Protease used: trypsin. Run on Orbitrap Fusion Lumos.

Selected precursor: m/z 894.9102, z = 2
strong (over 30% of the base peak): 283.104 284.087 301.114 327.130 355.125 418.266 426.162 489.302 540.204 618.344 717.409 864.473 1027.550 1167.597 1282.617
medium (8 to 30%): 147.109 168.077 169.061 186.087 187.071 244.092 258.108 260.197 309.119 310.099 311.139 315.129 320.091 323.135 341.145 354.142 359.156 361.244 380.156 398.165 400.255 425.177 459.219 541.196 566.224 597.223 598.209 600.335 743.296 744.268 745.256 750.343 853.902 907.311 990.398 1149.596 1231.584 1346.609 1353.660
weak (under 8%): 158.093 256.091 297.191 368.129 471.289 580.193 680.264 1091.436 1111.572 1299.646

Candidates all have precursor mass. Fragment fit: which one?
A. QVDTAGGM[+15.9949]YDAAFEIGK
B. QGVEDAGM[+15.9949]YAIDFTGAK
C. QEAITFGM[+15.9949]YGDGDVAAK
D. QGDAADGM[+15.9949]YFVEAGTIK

Answer D: QGDAADGM[+15.9949]YFVEAGTIK.

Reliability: confident, 99%
Assigned peaks: 260.197 (y2) | 361.244 (y3) | 418.266 (y4) | 489.302 (y5) | 618.344 (y6) | 717.409 (y7) | 864.473 (y8) | 1027.550 (y9) | 1231.584 (y11) | 1346.609 (y12) | 186.087 (b2) | 301.114 (b3) | 400.255 (y4-H2O) | 471.289 (y5-H2O) | 600.335 (y6-H2O) | 1167.597 (y11-CH4SO) | 1353.660 (y13-CH4SO) | 168.077 (b2-H2O) | 169.061 (b2-NH3) | 283.104 (b3-H2O) | 284.087 (b3-NH3) | 354.142 (b4-H2O) | 355.125 (b4-NH3) | 425.177 (b5-H2O) | 426.162 (b5-NH3) | 540.204 (b6-H2O) | 541.196 (b6-NH3) | 597.223 (b7-H2O) | 598.209 (b7-NH3) | 744.268 (b8-H2O) | 907.311 (b9-H2O) | 158.093 (a2) | 187.071 (internal DA) | 244.092 (internal GDA) | 258.108 (internal DAA) | 311.139 (internal YF) | 315.129 (internal GDAA) | 320.091 (internal DGM[+15.9949]) | 359.156 (internal EAGT) | 368.129 (internal GM[+15.9949]Y)